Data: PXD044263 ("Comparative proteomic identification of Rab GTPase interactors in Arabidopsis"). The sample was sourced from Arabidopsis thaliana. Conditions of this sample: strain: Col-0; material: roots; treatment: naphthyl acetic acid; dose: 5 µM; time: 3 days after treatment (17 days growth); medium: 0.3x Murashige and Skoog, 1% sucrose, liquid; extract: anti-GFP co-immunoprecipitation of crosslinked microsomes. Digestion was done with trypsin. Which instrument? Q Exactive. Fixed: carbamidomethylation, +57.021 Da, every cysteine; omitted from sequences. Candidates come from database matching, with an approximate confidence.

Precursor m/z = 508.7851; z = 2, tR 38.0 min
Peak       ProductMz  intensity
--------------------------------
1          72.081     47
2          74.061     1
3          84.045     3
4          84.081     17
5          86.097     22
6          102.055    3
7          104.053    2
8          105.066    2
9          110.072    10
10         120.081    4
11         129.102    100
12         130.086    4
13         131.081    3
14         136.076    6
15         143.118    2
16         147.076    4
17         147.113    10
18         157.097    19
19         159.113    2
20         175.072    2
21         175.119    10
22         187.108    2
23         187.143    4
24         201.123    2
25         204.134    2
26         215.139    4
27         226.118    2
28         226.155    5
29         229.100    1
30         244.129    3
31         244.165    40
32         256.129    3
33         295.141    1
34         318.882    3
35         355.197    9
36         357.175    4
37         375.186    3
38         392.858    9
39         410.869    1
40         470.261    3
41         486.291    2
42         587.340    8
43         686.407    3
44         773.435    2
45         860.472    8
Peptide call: GVSSVTLEPK - 0.99
Modifications: none
Calculated monoisotopic mass: 1015.5550 Da
Precursor error: +0.7 ppm
Bonds covered: 7 of 9
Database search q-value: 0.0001
From protein: Heavy metal-associated isoprenylated plant protein 26 (HIPP26, Q9SZN7)
Protein positions: 52-61
Organism: Arabidopsis thaliana
Assigned peaks: 147.113 -> y1, 244.165 -> y2, 486.291 -> y4, 587.340 -> y5, 686.407 -> y6, 773.435 -> y7, 860.472 -> y8, 157.097 -> b2, 244.129 -> b3, 130.086 -> y1-17, 226.155 -> y2-18, 355.197 -> y3-18, 226.118 -> b3-18, 129.102 -> a2, 147.076 -> internal SS-28, 159.113 -> internal VS-28, 175.072 -> internal SS, 187.108 -> internal VS, 187.143 -> internal TL-28, 201.123 -> internal VT, 215.139 -> internal TL, 375.186 -> internal SSVT, 72.081 -> imm V, 74.061 -> imm T, 84.045 -> imm E-18, 84.081 -> imm K-17, 86.097 -> imm L/I, 102.055 -> imm E